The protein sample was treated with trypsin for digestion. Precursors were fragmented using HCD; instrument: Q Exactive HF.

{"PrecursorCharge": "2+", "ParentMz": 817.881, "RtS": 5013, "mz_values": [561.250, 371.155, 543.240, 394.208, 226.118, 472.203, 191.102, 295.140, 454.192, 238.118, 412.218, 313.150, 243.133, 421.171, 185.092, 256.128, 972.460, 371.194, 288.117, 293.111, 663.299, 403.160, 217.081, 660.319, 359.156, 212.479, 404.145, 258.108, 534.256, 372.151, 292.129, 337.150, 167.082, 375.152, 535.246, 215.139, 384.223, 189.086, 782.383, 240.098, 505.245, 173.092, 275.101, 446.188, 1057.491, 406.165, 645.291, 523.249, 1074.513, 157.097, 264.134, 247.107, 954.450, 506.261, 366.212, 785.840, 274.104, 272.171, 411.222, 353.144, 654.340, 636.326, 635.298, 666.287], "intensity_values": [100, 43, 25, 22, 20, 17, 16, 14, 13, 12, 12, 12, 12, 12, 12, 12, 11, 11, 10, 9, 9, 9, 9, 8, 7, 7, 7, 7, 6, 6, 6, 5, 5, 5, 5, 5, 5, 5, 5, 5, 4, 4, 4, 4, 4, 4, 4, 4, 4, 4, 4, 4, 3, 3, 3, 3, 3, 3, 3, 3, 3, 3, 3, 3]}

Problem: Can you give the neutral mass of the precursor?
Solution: The m/z less the proton mass (1.00728), all multiplied by 2, is 1633.747 Da.

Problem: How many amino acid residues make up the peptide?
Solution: Residues: 15.

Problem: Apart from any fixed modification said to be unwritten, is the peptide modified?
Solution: Negative.

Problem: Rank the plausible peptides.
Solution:
1. LEQYEPQSVPSADTA (0.99)

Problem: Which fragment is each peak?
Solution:
191.102: y2
561.250: y6
660.319: y7
972.460: y10
243.133: b2
371.194: b3
534.256: b4
663.299: b5
1074.513: b9
173.092: y2-H2O
288.117: y3-H2O
359.156: y4-H2O
446.188: y5-H2O
543.240: y6-H2O
954.450: y10-H2O
645.291: b5-H2O
1057.491: b9-NH3
215.139: a2
506.261: a4
635.298: a5
157.097: int. PS-CO
167.082: int. PS-H2O
185.092: int. PS
189.086: int. DT-CO
217.081: int. DT
226.118: int. PQ
238.118: int. PSA-H2O
240.098: int. EQ-H2O
256.128: int. PSA
258.108: int. EQ
264.134: int. QY-CO
274.104: int. SAD
275.101: int. YE-H2O
292.129: int. QY
293.111: int. YE
295.140: int. PQS-H2O
313.150: int. PQS
371.155: int. PSAD
375.152: int. SADT
403.160: int. EQY-H2O
412.218: int. PQSV
421.171: int. EQY
472.203: int. PSADT

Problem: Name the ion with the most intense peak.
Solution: m/z 561.250 is labelled y6, which refers to the last 6 residues (PSADTA), charge 1+.

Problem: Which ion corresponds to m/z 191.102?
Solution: m/z 191.102: y2, the last 2 residues (TA), charge 1+.

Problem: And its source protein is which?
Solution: Leucine zipper transcription factor-like protein 1 (182390m, D5LAZ0), residues 312 to 326 (not unique: other genes encoding it, 1).